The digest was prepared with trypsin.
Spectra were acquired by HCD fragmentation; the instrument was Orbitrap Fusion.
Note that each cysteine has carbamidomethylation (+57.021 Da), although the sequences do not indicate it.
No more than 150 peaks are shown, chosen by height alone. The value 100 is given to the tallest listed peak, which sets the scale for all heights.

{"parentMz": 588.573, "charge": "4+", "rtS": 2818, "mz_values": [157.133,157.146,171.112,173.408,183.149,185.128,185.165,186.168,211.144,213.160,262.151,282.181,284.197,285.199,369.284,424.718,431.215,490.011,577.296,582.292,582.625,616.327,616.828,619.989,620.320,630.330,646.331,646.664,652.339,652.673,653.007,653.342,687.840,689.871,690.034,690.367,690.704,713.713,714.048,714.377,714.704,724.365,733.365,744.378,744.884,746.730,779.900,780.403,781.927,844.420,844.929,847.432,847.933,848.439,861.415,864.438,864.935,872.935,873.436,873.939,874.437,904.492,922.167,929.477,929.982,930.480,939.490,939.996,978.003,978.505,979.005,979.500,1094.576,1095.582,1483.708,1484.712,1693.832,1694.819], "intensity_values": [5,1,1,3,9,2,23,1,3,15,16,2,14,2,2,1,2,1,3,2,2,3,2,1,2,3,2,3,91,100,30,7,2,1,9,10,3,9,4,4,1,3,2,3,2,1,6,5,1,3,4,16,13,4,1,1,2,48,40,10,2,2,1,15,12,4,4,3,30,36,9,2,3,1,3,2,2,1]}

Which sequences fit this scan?
1. LVALPIGEALDRLEHFSLDSR, probability 0.99

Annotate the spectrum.
- y2, 262.151
- y5, 577.296
- y6, 724.365
- y7, 861.415
- y7^2, 431.215
- y10^2, 630.330
- y11^2, 687.840
- y12^2, 744.378
- y13^2, 779.900
- y14^2, 844.420
- y15^2, 872.935
- y15^3, 582.292
- y16^2, 929.477
- y16^3, 619.989
- y17^2, 978.003
- y17^3, 652.339
- y18^3, 690.034
- y19^3, 713.713
- y20^3, 746.730
- b2, 213.160
- b3, 284.197
- a2, 185.165
- internal-AL-CO, 157.133
- internal-VA, 171.112
- internal-LP-CO, 183.149
- internal-AL, 185.128
- internal-LP, 211.144
- internal-ALP, 282.181
- a2 13C, 186.168
- b3 13C, 285.199
- y15^3 13C, 582.625
- y16^3 13C, 620.320
- y17^3 13C, 652.673
- y17^3 13C2, 653.007
- y17^3 13C3, 653.342
- y18^3 13C, 690.367
- y18^3 13C2, 690.704
- y19^3 13C, 714.048
- y19^3 13C2, 714.377
- y12^2 13C, 744.884
- y13^2 13C, 780.403
- y14^2 13C, 844.929
- y15^2 13C, 873.436
- y15^2 13C2, 873.939
- y15^2 13C3, 874.437
- y16^2 13C, 929.982
- y16^2 13C2, 930.480
- y17^2 13C, 978.505
- y17^2 13C2, 979.005
- y17^2 13C3, 979.500

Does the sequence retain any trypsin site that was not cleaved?
1, located after R12.

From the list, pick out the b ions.
b2 and b3.

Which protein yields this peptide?
UvrABC system protein A (uvrA, A0A0D8FX64), residues 436 to 456.

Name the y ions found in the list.
y2, y5, y6, y7, y10, y11, y12, y13, y14, y15, y16, y17, y18, y19 and y20.